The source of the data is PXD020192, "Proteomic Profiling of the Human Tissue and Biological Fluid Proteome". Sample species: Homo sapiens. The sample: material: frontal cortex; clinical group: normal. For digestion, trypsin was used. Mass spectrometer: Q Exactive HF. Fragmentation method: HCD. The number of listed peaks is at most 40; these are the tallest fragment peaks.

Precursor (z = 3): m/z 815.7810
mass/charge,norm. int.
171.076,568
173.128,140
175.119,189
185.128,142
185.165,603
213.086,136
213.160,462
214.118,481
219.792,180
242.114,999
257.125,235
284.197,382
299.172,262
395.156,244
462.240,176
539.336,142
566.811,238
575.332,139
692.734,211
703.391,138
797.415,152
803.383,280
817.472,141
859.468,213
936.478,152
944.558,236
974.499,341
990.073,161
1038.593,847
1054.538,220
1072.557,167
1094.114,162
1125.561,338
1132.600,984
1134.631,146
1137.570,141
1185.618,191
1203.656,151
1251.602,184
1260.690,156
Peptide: [+42.0106]-AGAQPGVHALQLKPVC[+57.0215]VSDSLKK
ID confidence: 0.90
Runners-up: n/a
Modified residues: acetylation on the N-terminus and carbamidomethylation on C16
Molecular formula: C107H181N31O32S
Calculated monoisotopic mass: 2444.3210 Da
Precursor mass error: +0.1 ppm
Explained intensity: 51%
Cleavages seen: 8 of 22
Protein's organism: Homo sapiens
Measured neutral mass: 2444.321 Da
Order not shown by the fragments: A1-G2, G6-Q11, P14-V15, C16-K23
Interpreted peaks:
- y8, 936.478
- y10, 1132.600
- y10++, 566.811
- y11, 1260.690
- y18++, 990.073
- y19++, 1038.593
- b2, 171.076
- b3, 242.114
- b11, 1072.557
- b12, 1185.618
- y20-NH3++, 1094.114
- b11-H2O, 1054.538
- a3, 214.118
- AL internal, 185.128
- GAQ internal, 257.125
- PGVHAL internal, 575.332